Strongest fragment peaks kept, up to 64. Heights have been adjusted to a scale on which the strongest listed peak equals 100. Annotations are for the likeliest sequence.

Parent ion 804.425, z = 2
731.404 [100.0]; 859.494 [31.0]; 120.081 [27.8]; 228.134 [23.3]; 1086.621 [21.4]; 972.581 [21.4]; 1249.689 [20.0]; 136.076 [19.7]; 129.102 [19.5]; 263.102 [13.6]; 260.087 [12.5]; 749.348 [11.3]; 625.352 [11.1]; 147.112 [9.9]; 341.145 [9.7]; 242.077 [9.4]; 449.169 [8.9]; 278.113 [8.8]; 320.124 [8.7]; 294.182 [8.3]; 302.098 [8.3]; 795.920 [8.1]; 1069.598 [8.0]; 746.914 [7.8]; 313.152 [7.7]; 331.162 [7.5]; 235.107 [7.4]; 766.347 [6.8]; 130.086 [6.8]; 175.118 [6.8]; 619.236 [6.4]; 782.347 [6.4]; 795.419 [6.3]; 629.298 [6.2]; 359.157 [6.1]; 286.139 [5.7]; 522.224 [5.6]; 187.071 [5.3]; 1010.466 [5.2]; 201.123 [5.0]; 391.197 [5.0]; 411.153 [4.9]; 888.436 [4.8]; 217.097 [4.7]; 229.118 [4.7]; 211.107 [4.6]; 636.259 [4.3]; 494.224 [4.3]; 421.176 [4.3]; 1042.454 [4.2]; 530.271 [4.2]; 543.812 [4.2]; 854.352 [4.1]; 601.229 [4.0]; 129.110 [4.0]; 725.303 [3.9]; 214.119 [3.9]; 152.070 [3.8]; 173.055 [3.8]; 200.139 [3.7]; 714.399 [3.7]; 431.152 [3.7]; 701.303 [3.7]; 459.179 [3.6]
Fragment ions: y1+ = 175.118, y7+ = 731.404, y8+ = 859.494, y9+ = 972.581, y10+ = 1086.621, y10++ = 543.812, y11+ = 1249.689, y11++ = 625.352, y14++ = 746.914, b2+ = 173.055, b3+ = 260.087, b4+ = 359.157, b5+ = 522.224, b6+ = 636.259, b7+ = 749.348, y10-NH3+ = 1069.598, b3-H2O+ = 242.077, b4-H2O+ = 341.145, b6-NH3+ = 619.236, a4+ = 331.162, a5+ = 494.224, parent-H2O++ = 795.419, parent-NH3++ = 795.920, int(NL-CO) = 200.139, int(SL) = 201.123, int(NL) = 228.134, int(YN) = 278.113, int(YNL) = 391.197, Imm-Y = 136.076
ID: N[Deamidated]GSVYNLKPASSLTR
Assignment confidence: confident, 99%
Formula: C69H114N20O24 | Monoisotopic mass: 1606.8315 Da | Intensity explained: 62% | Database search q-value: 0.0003 | Organism: Pseudoramibacter alactolyticus | Stretches of unproven order: P9-T14

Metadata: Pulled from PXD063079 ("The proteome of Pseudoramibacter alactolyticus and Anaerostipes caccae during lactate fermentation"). The study's record names Anaerostipes caccae and Pseudoramibacter alactolyticus. The sample: material: cells; time: mid-exponential phase. The peptides come from proteins digested with trypsin. MS/MS on Q Exactive, fragmentation by HCD.